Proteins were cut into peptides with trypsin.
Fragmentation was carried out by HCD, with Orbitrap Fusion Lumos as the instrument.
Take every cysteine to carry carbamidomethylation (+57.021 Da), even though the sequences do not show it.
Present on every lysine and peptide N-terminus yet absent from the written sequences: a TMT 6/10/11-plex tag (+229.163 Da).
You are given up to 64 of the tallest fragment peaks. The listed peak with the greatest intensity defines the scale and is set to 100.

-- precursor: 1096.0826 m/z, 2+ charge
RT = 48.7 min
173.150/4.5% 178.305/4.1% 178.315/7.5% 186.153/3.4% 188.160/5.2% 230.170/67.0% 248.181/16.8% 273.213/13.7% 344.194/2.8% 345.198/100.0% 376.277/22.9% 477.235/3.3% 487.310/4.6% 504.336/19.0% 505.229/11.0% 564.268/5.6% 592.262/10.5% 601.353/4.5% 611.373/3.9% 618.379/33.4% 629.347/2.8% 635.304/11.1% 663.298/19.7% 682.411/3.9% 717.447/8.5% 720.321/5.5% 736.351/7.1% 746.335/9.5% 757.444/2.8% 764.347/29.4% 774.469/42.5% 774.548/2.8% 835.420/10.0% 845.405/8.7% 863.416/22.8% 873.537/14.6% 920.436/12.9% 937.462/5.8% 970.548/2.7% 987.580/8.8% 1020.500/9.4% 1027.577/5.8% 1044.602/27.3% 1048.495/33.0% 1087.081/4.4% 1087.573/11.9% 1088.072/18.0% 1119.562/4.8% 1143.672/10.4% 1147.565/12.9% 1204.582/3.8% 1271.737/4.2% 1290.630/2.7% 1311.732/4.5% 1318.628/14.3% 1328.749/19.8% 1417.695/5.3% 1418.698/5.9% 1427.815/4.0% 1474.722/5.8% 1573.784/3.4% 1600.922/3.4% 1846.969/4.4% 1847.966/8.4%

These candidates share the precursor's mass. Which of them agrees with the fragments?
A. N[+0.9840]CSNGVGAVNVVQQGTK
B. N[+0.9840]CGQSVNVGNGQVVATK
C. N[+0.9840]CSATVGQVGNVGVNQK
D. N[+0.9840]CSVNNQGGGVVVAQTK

Option C, N[+0.9840]CSATVGQVGNVGVNQK.

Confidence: firm, 99%
Marked peaks: b1 at 345.198 | cleaved tag at 230.170 | y5 at 774.469 | y3 at 618.379 | b8 at 1048.495 | b5 at 764.347 | y8 at 1044.602 | y1 at 376.277 | b6 at 863.416 | y11 at 1328.749 | b4 at 663.298 | y2 at 504.336 | prec-17(2+) isotope at 1088.072 | y6 at 873.537 | b11 at 1318.628 | b9 at 1147.565 | b7 at 920.436 | prec-17(2+) at 1087.573 | a4 at 635.304 | b2 at 505.229 | b3 at 592.262 | y9 at 1143.672 | a6 at 835.420 | b5-18 at 746.335 | a8 at 1020.500 | y7 at 987.580 | b6-18 at 845.405 | y4 at 717.447 | y16 isotope at 1847.966 | a5 at 736.351 | b12 isotope at 1418.698 | y8-17 at 1027.577 | b13 at 1474.722 | a3 at 564.268 | b12 at 1417.695 | a9 at 1119.562 | y2-17 at 487.310 | y3-17 at 601.353 | y11-17 at 1311.732 | y16 at 1846.969 | prec-18(2+) at 1087.081 | y10 at 1271.737 | y12 at 1427.815 | b10 at 1204.582 | b14 at 1573.784 | a2 at 477.235 | y5-17 at 757.444 | y7-17 at 970.548 | a11 at 1290.630